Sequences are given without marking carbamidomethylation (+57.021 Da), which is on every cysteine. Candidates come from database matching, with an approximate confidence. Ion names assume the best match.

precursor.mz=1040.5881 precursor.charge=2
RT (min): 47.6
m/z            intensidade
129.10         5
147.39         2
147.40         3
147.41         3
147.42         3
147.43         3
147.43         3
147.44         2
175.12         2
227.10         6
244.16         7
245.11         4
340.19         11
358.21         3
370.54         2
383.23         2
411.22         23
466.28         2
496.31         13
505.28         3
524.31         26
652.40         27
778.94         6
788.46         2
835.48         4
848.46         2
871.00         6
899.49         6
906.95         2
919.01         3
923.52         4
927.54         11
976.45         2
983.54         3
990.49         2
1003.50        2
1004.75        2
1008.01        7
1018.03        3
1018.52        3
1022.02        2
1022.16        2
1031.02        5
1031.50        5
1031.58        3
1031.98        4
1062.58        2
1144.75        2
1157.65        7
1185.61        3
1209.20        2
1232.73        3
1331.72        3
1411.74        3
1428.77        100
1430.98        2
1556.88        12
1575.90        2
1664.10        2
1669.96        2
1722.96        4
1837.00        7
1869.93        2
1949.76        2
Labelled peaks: y2 (244.16), y3 (358.21), y4 (505.28), y7 (848.46), y10 (1157.65), y12 (1331.72), y13 (1428.77), y14 (1556.88), y14^2+ (778.94), y15 (1669.96), y15^2+ (835.48), y16^2+ (871.00), y17^2+ (927.54), b2 (227.10), b3 (340.19), b4 (411.22), b5 (524.31), b6 (652.40), b9 (923.52), b12 (1232.73), b15 (1575.90), b15^2+ (788.46), b16 (1722.96), b17 (1837.00), b17^2+ (919.01), y1-18 (129.10), y13-17 (1411.74), a4 (383.23), a5 (496.31), parent-18^2+ (1031.58)
Top hit: PELALKPSSPLVTLEFNPK
Assignment confidence: high, 99%
Modified residues: none
Error: +0.0 ppm
Matched intensity: 77%
Bonds covered: 11 of 18

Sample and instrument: Peptide fragmentation: HCD. No biological sample was used; the peptides were synthesised.